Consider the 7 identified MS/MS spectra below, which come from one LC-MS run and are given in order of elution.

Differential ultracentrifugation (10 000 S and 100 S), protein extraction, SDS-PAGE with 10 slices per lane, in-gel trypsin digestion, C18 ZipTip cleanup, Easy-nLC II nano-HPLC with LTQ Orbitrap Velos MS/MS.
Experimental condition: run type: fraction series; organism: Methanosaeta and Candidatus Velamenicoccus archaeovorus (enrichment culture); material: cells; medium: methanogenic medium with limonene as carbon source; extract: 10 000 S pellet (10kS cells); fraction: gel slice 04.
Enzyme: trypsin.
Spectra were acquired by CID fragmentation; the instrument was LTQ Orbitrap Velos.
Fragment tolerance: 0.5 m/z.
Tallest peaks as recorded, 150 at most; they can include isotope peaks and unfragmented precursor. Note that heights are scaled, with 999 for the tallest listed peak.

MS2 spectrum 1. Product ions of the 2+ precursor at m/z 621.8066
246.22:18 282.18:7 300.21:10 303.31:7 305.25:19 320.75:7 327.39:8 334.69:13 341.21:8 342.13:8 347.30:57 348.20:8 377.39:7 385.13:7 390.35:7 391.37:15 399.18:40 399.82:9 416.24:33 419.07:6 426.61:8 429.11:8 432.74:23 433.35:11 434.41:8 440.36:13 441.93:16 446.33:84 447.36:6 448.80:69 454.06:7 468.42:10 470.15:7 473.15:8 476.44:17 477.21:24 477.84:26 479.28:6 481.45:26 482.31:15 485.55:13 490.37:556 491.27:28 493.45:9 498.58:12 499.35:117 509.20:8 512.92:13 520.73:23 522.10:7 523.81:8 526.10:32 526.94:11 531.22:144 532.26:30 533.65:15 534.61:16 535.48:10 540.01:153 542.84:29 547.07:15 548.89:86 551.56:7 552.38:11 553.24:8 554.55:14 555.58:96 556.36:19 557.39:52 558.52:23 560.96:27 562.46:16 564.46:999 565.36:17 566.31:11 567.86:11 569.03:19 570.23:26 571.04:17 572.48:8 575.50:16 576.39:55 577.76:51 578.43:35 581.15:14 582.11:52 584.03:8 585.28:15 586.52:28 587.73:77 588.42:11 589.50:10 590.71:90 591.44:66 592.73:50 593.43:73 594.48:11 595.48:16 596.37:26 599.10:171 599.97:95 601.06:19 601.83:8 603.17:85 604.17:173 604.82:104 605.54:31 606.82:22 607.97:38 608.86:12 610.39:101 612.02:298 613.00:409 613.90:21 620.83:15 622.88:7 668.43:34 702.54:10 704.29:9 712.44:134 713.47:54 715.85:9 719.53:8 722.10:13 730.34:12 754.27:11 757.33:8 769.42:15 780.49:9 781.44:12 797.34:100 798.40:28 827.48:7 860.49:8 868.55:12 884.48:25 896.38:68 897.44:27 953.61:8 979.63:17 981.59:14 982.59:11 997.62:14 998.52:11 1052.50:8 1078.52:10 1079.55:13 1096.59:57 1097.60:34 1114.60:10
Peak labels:
ion	m/z
y3	347.30
b4-NH3	399.18
b4	416.24
y4	446.33
y4 M+1	447.36
b9-H2O 2+	490.37
b9 2+	499.35
b5	531.22
b5 M+1	532.26
b10 2+	548.89
y5-H2O	557.39
y5-H2O M+1	558.52
y10 2+	564.46
prec-H2O 2+	613.00
b6	668.43
y6	712.44
y6 M+1	713.47
b7	797.34
b7 M+1	798.40
y8	884.48
b8	896.38
b8 M+1	897.44
b10	1096.59
b10 M+1	1097.60
Best match: DSRGDHEVTVK, probability 0.99
Bond coverage: 9 of 10

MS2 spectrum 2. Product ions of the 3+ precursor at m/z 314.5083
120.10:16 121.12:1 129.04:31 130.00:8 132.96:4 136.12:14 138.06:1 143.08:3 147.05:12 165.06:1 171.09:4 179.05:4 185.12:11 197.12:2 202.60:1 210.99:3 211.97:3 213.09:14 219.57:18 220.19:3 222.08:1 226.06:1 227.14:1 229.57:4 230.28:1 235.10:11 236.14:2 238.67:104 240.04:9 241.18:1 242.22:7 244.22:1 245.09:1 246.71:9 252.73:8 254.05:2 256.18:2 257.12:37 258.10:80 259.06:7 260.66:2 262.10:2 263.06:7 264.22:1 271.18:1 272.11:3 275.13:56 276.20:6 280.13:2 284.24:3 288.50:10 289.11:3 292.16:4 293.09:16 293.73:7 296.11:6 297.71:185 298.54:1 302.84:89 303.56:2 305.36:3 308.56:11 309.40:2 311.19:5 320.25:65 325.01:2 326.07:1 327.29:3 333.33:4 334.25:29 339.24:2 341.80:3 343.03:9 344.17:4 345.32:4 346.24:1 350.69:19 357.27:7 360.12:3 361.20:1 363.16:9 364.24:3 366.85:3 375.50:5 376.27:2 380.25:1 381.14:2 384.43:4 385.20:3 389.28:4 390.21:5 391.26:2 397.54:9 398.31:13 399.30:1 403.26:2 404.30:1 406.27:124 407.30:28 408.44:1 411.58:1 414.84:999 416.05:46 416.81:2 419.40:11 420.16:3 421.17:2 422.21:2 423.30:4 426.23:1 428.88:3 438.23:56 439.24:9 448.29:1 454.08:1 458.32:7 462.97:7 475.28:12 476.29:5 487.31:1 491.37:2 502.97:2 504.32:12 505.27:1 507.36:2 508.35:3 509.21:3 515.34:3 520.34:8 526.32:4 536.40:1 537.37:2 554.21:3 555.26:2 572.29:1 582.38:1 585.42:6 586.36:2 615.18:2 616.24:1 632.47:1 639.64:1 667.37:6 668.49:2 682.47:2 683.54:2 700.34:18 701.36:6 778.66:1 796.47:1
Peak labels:
ion	m/z
y2-H2O	257.12
y2-NH3	258.10
y2	275.13
b5 2+	334.25
y6 2+	414.84
y3	438.23
y3 M+1	439.24
Best match: IKDFYQK, probability 0.99
Bond coverage: 3 of 6

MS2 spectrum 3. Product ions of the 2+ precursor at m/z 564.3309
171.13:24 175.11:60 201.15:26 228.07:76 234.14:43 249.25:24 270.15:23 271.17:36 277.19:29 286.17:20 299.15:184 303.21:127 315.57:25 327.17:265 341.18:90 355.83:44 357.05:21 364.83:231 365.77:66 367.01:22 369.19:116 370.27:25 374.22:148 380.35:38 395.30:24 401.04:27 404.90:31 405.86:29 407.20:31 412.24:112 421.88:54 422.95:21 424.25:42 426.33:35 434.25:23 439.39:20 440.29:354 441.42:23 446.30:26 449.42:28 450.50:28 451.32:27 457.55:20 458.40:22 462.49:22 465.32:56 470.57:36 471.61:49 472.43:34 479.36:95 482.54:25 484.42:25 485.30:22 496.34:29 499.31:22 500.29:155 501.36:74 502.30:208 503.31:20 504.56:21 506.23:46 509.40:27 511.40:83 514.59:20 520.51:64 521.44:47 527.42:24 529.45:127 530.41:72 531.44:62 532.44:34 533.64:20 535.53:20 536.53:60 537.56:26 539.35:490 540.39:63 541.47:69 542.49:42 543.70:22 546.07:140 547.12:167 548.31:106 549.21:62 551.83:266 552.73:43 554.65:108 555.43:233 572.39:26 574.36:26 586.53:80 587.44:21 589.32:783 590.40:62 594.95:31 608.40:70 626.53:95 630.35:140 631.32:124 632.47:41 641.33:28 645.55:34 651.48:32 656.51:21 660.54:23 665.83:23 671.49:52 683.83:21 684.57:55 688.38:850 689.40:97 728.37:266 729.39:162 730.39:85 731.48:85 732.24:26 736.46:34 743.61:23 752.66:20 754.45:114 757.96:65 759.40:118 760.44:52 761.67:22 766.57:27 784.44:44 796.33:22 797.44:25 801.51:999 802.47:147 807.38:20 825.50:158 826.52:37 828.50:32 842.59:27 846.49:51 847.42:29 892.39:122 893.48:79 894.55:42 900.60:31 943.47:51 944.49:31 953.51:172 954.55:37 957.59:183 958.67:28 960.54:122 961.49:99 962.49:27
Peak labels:
ion	m/z
b2	171.13
y1	175.11
b3	228.07
y2-NH3	286.17
a4	299.15
y2	303.21
b4	327.17
y3	374.22
b5	440.29
b5 M+1	441.42
y9 2+	479.36
y4	502.30
y4 M+1	503.31
a6	511.40
b6	539.35
b6 M+1	540.39
prec-H2O 2+	555.43
y5	589.32
y5 M+1	590.40
b7-H2O	608.40
b7	626.53
y6	688.38
y6 M+1	689.40
b8-H2O	736.46
b8	754.45
y7-NH3	784.44
y7	801.51
y7 M+1	802.47
b9	825.50
b9 M+1	826.52
y8	900.60
b10	953.51
b10 M+1	954.55
y9	957.59
y9 M+1	958.67
Best match: AVGVIVSQAQR, probability 0.99
Bond coverage: 9 of 10

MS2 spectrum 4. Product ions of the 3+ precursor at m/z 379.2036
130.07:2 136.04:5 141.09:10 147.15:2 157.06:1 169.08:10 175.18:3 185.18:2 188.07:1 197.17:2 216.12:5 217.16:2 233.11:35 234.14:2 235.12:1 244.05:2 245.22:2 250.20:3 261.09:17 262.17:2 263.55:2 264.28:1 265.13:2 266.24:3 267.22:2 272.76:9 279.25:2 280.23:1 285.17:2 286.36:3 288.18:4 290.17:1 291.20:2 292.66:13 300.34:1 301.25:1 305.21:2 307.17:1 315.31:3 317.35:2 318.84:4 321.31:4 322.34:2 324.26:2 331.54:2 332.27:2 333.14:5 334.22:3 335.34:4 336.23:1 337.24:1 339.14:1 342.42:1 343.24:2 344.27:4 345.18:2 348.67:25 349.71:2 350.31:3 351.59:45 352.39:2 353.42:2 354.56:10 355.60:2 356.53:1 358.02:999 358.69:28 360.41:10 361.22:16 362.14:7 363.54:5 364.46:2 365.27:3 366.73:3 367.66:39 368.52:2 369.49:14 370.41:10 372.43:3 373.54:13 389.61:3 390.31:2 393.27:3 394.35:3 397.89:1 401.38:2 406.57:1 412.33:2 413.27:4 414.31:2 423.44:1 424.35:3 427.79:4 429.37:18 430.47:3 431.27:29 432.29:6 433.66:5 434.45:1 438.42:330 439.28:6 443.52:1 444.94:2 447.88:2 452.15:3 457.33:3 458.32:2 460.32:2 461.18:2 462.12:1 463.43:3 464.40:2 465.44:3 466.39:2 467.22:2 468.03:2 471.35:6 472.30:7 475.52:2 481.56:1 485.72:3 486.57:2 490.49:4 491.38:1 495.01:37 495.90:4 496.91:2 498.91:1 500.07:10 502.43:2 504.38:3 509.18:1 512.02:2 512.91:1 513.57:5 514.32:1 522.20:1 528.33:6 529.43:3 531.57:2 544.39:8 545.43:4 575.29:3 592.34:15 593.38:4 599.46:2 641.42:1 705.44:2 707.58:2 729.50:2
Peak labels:
ion	m/z
a2	233.11
b3	358.02
y3	431.27
y3 M+1	432.29
y7 2+	438.42
y8 2+	495.01
Best match: M(ox)LPAYIFHK, probability 0.99
Bond coverage: 4 of 8

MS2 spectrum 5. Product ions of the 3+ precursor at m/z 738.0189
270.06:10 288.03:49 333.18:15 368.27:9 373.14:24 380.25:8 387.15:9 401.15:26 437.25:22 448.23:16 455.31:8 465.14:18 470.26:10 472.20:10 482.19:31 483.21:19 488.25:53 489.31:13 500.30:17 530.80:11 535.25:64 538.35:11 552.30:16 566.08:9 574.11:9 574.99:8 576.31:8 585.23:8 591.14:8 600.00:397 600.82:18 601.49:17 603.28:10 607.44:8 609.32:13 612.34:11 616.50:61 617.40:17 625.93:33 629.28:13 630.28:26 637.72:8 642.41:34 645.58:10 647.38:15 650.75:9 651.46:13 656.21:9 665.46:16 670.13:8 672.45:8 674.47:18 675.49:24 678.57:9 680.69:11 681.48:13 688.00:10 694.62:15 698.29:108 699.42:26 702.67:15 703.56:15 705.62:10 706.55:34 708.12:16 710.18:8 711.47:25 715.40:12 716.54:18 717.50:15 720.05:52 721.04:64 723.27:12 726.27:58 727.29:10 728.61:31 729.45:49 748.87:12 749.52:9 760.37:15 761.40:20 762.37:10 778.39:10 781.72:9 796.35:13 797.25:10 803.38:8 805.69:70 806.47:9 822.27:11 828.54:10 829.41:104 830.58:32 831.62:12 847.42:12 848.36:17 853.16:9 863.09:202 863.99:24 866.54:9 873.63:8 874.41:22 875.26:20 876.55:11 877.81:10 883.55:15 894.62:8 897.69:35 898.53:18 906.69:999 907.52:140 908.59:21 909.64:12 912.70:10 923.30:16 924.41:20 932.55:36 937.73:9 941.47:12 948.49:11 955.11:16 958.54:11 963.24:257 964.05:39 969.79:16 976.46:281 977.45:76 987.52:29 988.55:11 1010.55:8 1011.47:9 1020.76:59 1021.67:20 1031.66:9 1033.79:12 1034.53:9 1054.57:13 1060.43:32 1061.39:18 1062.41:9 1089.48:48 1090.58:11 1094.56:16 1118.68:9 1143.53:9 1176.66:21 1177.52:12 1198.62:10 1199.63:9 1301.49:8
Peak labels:
ion	m/z
b3	288.03
a4	373.14
b4	401.15
b5	488.25
b5 M+1	489.31
y4-NH3	535.25
y10 2+	625.93
y11 2+	675.49
b7-H2O	698.29
b7-H2O M+1	699.42
y13 2+	805.69
y14 2+	863.09
y15 2+	906.69
y16 2+	963.24
y17 2+	1020.76
Best match: DGDISDIM(ox)VNNKDQVYIEK, probability 0.99
Bond coverage: 7 of 18

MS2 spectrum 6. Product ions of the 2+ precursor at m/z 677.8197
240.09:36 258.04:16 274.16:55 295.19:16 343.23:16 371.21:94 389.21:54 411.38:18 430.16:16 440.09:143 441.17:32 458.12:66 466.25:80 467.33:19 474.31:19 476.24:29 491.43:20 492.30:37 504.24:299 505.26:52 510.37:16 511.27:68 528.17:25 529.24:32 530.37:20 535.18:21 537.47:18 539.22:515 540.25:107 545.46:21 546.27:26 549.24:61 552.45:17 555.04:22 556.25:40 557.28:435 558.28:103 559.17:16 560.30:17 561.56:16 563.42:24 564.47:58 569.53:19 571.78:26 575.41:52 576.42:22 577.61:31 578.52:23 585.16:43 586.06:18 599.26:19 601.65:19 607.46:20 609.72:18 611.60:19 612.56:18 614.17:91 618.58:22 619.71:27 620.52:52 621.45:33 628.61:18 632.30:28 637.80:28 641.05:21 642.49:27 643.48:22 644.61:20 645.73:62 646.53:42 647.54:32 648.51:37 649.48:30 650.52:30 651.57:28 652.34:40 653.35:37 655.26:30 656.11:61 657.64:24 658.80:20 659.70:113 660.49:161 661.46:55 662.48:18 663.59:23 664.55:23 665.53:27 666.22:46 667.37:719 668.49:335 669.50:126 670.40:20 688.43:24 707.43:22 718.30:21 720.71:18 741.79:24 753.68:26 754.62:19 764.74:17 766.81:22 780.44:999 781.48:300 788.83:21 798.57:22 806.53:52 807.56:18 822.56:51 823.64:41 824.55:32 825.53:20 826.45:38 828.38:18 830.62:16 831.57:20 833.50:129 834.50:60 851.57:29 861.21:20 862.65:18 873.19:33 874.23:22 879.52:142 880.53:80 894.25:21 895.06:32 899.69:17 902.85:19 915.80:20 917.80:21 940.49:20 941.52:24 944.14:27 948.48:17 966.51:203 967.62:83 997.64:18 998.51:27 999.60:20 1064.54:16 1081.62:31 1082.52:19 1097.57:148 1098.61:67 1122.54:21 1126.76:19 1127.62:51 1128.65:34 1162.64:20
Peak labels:
ion	m/z
b2-H2O	240.09
y2	274.16
b3-H2O or y3-H2O	371.21
b4-H2O	458.12
b4	476.24
y4	504.24
y4 M+1	505.26
b5-H2O	557.28
y5	667.37
y5 M+1	668.49
b6	688.43
y6	780.44
y6 M+1	781.48
b7-H2O	833.50
y7	879.52
y7 M+1	880.53
y8 or b8	966.51
y9	1097.57
y9 M+1	1098.61
Best match: EQMSVLYDDVR, probability 0.99
Bond coverage: 6 of 10

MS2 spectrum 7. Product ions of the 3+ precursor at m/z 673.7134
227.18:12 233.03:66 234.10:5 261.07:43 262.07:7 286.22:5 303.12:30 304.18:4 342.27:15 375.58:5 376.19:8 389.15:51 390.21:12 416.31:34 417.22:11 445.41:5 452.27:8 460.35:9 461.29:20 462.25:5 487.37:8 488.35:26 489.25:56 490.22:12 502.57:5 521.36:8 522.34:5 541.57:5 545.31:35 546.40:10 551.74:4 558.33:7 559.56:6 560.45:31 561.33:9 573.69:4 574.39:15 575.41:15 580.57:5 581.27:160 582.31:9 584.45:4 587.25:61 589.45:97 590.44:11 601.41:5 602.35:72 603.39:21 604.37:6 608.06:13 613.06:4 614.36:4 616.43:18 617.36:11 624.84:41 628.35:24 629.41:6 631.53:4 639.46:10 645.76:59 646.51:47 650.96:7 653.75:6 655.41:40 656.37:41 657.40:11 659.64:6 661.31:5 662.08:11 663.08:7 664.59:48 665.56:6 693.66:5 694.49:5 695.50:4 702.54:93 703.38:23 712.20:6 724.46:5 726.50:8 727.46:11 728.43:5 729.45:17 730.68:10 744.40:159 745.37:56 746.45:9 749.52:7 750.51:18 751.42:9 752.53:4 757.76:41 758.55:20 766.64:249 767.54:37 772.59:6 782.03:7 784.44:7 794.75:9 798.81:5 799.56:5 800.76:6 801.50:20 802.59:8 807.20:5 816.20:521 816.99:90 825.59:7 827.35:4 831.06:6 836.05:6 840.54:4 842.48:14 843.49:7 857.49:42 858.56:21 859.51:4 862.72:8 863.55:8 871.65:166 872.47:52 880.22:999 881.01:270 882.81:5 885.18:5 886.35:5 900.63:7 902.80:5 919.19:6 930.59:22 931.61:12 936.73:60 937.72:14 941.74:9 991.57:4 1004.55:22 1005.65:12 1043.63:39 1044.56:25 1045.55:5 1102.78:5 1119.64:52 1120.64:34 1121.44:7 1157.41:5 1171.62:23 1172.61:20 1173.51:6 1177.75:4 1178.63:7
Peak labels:
ion	m/z
b2	261.07
b3	389.15
b3 M+1	390.21
b4	488.35
y16-H2O 3+ or y11-NH3 2+	581.27
y11 2+	589.45
y12 2+	645.76
y13 2+	702.54
y14 2+	766.64
y15 2+	816.20
y16 2+	880.22
y17 2+	936.73
Best match: FLQVQLIGEQLGGDVFKK, probability 0.99
Bond coverage: 7 of 17